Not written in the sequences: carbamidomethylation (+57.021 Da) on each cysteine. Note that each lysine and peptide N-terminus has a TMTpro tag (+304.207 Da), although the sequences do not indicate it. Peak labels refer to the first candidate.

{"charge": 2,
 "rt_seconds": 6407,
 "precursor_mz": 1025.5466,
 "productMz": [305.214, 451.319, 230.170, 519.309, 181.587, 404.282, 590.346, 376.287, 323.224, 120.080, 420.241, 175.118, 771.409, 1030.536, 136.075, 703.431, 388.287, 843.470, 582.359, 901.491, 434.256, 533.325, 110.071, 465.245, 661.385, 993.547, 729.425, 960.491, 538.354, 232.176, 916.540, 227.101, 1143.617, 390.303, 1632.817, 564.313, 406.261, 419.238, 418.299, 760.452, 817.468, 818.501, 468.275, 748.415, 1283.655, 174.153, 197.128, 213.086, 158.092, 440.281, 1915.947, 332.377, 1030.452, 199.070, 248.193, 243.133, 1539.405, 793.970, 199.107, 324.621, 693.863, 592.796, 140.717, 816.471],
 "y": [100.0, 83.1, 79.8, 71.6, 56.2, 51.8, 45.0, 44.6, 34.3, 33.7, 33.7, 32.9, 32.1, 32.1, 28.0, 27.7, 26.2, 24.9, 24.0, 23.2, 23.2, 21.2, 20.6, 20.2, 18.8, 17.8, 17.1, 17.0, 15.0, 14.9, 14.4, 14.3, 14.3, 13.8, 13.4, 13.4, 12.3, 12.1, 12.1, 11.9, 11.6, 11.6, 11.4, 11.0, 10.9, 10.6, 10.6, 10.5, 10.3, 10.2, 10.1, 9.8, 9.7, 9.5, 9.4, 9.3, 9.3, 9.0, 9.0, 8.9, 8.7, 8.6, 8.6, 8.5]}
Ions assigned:
| m/z | ion |
|---|---|
| 451.32 | y(1) |
| 582.36 | y(2) |
| 729.43 | y(3) |
| 843.47 | y(4) |
| 404.28 | b(1) |
| 519.31 | b(2) |
| 590.35 | b(3) |
| 703.43 | b(4) |
| 1283.66 | y(8)-CH4SO |
| 901.49 | b(6)-CH4SO |
| 1030.54 | b(7)-CH4SO |
| 1143.62 | b(8)-CH4SO |
| 376.29 | a(1) |
| 993.55 | precursor-CH4SO 2+ |
| 120.08 | F immonium |
| 305.21 | whole tag |
Proposed peptides:
1. VDALM[Oxidation]DEINFMK | very strong, 99%
PTMs: oxidation on M5 | Formula: C78[13C]14H150N16[15N]4O27S2 | Monoisotopic mass: 2049.0772 Da | Matched intensity: 43% | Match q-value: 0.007 | Precursor neutral mass: 2049.079 Da | Order taken from the database: M5-I8

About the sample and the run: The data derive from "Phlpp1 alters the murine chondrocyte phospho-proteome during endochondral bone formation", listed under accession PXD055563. The sample originates from Mus musculus. Enzymatic digestion was performed using trypsin. The measurements were made on Orbitrap Fusion Lumos.